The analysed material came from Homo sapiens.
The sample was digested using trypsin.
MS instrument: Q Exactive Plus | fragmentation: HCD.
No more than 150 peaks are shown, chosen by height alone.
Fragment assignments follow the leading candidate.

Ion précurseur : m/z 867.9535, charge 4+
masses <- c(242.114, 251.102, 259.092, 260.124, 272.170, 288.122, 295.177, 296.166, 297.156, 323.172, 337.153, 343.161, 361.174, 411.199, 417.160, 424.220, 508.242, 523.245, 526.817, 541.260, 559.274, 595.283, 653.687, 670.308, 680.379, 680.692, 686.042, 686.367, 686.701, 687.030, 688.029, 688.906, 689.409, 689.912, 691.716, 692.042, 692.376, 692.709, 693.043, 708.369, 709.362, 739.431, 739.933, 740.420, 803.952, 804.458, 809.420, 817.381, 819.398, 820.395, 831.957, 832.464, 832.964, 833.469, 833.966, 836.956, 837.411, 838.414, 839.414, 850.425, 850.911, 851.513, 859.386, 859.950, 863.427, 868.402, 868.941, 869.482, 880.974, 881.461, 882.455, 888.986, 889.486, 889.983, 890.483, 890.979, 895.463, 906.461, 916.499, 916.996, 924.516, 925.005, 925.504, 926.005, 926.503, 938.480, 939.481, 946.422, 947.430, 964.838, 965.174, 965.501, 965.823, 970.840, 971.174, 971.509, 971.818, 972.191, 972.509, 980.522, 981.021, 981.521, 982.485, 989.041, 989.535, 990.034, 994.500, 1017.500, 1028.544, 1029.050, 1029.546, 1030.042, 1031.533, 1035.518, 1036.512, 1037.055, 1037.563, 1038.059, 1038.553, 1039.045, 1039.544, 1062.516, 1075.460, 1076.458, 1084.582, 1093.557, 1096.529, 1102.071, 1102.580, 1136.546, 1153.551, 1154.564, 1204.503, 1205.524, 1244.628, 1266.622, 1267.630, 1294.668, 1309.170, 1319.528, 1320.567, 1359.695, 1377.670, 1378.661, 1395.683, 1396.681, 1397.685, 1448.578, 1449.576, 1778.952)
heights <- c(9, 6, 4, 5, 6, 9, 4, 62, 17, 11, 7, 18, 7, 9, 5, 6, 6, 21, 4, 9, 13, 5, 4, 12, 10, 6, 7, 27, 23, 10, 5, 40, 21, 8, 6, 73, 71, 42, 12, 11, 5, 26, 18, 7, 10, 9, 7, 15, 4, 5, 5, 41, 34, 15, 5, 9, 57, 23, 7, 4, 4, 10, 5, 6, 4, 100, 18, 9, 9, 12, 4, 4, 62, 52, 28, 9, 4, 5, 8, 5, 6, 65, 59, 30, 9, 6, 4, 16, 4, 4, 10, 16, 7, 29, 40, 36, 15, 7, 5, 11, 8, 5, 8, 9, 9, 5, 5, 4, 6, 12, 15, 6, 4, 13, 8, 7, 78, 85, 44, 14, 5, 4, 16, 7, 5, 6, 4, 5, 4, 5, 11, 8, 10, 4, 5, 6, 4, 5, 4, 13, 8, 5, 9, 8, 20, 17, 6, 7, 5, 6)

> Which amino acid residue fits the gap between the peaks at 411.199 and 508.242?
They sit 97.043 apart, and that matches proline (P) (residue mass 97.053).

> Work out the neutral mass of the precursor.
The neutral mass is 3467.785 Da, from (m/z − 1.00728) × 4.

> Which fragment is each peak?
1038.06 y19^2+ iso1, 1037.56 y19^2+, 692.04 y19^3+, 692.38 y19^3+ iso1, 925.01 y17^2+, 889.49 y16^2+, 296.17 y2, 925.50 y17^2+ iso1, 889.98 y16^2+ iso1, 1038.55 y19^2+ iso2, 692.71 y19^3+ iso2, 832.46 y15^2+, 688.91 y12^2+, 971.17 y28^3+ iso1, 971.51 y28^3+ iso2, 832.96 y15^2+ iso1, 926.01 y17^2+ iso2, 970.84 y28^3+, 890.48 y16^2+ iso2, 739.43 y13^2+, 689.41 y12^2+ iso1, 1395.68 b15, 739.93 y13^2+ iso1, 343.16 b4-H2O, 297.16 int PQA, 1396.68 b15 iso1, 833.47 y15^2+ iso2, 1029.55 y19-NH3^2+ iso1, 559.27 b6, 1029.05 y19-NH3^2+, 693.04 y19^3+ iso3, 1153.55 b13, 323.17 int PPQ, 980.52 y18-NH3^2+, 803.95 y14^2+, 541.26 b6-H2O, 411.20 y3, 890.98 y16^2+ iso3, 880.97 y16-NH3^2+, 989.54 y18^2+ iso1, 804.46 y14^2+ iso1, 989.04 y18^2+, 926.50 y17^2+ iso3, 1377.67 b15-H2O, 242.11 b3-H2O, 982.49 b10, 1154.56 b13 iso1, 981.02 y18-NH3^2+ iso1, 689.91 y12^2+ iso2, 916.50 y17-NH3^2+, 361.17 b4, 424.22 int TPPQ, 1397.69 b15 iso2, 1030.04 y19-NH3^2+ iso2, 1093.56 y20-NH3^2+, 1028.54 y19-H2O^2+, 508.24 y4, 1266.62 b14, 260.12 b3, 981.52 y18-NH3^2+ iso2, 1294.67 y25^2+, 833.97 y15^2+ iso3, 1102.07 y20^2+, 990.03 y18^2+ iso2, 917.00 y17-NH3^2+ iso1, 1102.58 y20^2+ iso1, 1267.63 b14 iso1, 526.82 y9^2+, 1096.53 b12, 863.43 b9-H2O

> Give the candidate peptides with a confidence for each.
TASTPTPPQTGGGLEPQANGETPQVAVIVR(+6.02)PDDR(+6.02)
Assignment confidence: 0.99

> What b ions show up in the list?
b3, b4, b6, b10, b12, b13, b14 and b15.

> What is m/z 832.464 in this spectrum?
The identity of the m/z 832.464 peak is y15^2+: the last 15 residues (GETPQVAVIVRPDDR), charge 2+.